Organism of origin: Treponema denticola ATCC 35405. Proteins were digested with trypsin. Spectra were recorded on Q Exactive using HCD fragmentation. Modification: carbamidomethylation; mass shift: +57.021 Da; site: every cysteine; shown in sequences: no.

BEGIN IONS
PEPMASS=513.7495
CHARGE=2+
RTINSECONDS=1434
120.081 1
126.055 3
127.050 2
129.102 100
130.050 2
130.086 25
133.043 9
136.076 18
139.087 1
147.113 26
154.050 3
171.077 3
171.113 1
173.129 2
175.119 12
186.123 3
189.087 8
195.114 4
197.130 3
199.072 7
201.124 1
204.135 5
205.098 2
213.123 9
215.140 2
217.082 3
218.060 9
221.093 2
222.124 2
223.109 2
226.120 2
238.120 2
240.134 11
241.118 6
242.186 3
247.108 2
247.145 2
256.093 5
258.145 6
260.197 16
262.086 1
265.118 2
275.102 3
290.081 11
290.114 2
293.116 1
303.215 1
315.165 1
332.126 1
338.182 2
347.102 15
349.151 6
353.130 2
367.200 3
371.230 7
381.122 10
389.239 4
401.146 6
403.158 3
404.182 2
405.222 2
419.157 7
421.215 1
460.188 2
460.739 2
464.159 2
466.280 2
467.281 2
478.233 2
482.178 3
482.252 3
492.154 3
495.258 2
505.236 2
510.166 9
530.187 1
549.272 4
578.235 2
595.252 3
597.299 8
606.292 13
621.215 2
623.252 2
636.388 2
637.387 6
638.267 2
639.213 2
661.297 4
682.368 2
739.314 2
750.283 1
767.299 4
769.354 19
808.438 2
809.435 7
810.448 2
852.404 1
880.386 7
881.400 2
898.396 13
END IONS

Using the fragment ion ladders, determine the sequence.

Taking the precursor at m/z 513.7495 with its charge of 2+, we get a neutral mass of 1025.484 Da.

y series, C-terminal end first, starting from the mass of water plus a proton (19.018):
y1 147.113: +128.095 = K
y2 260.197: +113.084 = L/I
y3 389.239: +129.042 = E
y4 549.272: +160.033 = C(+57.02)
y5 606.292: +57.020 = G
y6 769.354: +163.062 = Y
y7 898.396: +129.042 = E
Remainder from the last y ion to MH+: 128.10 = K

Start at 1.007 (a proton) and follow the b series from the N-terminus:
b2 258.145: +257.138 = a gap that fits E + K, or R + T (order open)
b3 421.215: +163.070 = Y
b4 478.233: +57.018 = G
b5 638.267: +160.034 = C(+57.02)
b6 767.299: +129.032 = E
b7 880.386: +113.087 = L/I
Between the last b ion and the whole peptide (MH+ - H2O): 128.10 = K

matched_peptide = KEYGCELK; calculated_mass = 1025.485 Da. These steps cannot tell L from I.

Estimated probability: 99%
What each peak is:
129.102 → y1-H2O
147.113 → y1
130.086 → y1-NH3
769.354 → y6
136.076 → Y immonium
260.197 → y2
347.102 → internal GCE
606.292 → y5
898.396 → y7
240.134 → b2-H2O
381.122 → internal YGC
510.166 → internal EYGC
133.043 → C(cam) immonium
371.230 → y3-H2O
880.386 → b7
258.145 → b2
241.118 → b2-NH3
389.239 → y3
549.272 → y4
767.299 → b6
242.186 → y2-H2O
505.236 → prec-NH3 2+
460.188 → internal GCEL
638.267 → b5
478.233 → b4
739.314 → a6
404.182 → b3-NH3
750.283 → b6-NH3
421.215 → b3